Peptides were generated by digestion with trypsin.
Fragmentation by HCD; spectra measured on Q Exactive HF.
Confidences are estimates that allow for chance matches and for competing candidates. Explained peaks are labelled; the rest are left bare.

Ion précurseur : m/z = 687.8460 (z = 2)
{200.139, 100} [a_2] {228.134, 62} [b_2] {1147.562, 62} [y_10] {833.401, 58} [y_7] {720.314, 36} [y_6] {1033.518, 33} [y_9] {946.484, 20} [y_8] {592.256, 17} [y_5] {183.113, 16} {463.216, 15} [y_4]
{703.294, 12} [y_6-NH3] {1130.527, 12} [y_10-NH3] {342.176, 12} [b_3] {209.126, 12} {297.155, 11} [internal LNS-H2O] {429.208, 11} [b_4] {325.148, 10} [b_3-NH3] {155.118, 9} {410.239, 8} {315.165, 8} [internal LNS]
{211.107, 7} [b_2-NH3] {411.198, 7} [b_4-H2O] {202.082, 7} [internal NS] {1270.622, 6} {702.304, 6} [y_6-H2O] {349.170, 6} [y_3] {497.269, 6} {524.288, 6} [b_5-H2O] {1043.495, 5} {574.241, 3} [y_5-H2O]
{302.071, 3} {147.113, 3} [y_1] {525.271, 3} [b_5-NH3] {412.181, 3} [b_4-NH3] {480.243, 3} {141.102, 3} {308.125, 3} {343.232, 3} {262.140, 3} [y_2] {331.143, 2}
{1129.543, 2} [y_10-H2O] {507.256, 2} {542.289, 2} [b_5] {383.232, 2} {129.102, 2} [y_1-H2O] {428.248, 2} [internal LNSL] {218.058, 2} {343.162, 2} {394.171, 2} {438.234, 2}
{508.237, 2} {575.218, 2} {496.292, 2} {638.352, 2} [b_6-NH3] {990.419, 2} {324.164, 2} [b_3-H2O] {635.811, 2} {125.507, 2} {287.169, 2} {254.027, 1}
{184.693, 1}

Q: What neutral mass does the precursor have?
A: Result 1373.677 Da; calc: (m/z − 1.00728) × 2.

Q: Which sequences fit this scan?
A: NLNSLIQENSDK
ID confidence: 0.99

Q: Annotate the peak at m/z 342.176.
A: That's b_3 at m/z 342.176, in other words the first 3 residues (NLN), charge 1+.